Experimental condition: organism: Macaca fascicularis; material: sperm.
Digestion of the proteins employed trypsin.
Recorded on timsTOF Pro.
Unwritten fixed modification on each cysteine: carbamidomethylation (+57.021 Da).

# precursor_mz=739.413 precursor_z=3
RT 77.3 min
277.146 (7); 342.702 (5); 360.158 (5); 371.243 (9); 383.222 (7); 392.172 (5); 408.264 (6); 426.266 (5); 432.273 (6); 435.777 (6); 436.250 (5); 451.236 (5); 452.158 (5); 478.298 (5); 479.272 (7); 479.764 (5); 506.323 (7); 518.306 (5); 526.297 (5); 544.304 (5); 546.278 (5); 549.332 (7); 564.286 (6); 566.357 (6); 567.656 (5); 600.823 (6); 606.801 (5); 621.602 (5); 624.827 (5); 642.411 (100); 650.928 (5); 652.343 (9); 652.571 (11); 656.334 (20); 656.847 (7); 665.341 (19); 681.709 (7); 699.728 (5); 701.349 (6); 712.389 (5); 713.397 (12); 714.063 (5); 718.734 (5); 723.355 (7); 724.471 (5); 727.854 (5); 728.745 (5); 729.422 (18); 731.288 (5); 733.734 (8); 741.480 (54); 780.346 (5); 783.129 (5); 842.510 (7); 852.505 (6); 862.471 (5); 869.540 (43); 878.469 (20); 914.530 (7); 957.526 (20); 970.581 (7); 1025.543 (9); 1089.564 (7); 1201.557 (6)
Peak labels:
- 360.158: int LDM
- 371.243: y7++
- 383.222: int PLAT
- 426.266: y8-H2O++
- 432.273: y4
- 479.272: b8++
- 549.332: b5-NH3
- 564.286: b10-H2O++
- 566.357: b5
- 642.411: y6
- 665.341: b12-H2O++
- 712.389: b6-NH3
- 729.422: b6
- 733.734: precursor-NH3+++
- 741.480: y7
- 842.510: b7
- 852.505: y8-NH3
- 869.540: y8
- 957.526: b8
- 970.581: y9
Peptide: LPALK(+43.01)YLDMGTTQVPLATLK 0.35